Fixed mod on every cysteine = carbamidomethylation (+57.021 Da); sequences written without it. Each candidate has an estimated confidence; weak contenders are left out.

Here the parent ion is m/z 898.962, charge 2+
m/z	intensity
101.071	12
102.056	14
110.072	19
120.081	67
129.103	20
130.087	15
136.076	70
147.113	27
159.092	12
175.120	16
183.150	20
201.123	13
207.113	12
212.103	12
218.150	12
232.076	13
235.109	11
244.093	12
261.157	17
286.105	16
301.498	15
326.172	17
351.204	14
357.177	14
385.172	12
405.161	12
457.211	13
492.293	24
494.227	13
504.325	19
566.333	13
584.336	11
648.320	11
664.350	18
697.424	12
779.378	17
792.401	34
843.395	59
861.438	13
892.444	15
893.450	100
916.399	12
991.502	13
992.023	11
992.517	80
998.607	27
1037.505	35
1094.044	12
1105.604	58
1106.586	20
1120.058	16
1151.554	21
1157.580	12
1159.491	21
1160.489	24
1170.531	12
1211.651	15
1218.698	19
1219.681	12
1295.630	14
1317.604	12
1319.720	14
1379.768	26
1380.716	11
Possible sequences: {"FSADGTLLVTGGADGFLR": 0.99}
Modifications: none
Theoretical neutral mass: 1795.9105 Da
Share of listed intensity explained: 33%
Precursor neutral mass: 1795.909 Da
Fragment matches: 175.120: y1; 492.293: y4; 792.401: y8; 893.450: y9; 992.517: y10; 1105.604: y11; 1218.698: y12; 1319.720: y13; 235.109: b2; 207.113: a2; 244.093: int(ADG); 120.081: immonium F
Probable second peptide in the scan: YGVHICGEGGEYETFTLDCPLFK (3+, m/z 898.08): 147.113: y1; 664.350: y5; 779.378: y6; 916.399: b8; 1159.491: b11

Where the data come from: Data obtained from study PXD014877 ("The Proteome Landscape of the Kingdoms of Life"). The sample: organism: Gallus gallus; fraction: high-pH fraction 7. Proteins were subjected to digestion with trypsin. The mass spectrometer used was Q Exactive, with HCD as the fragmentation method.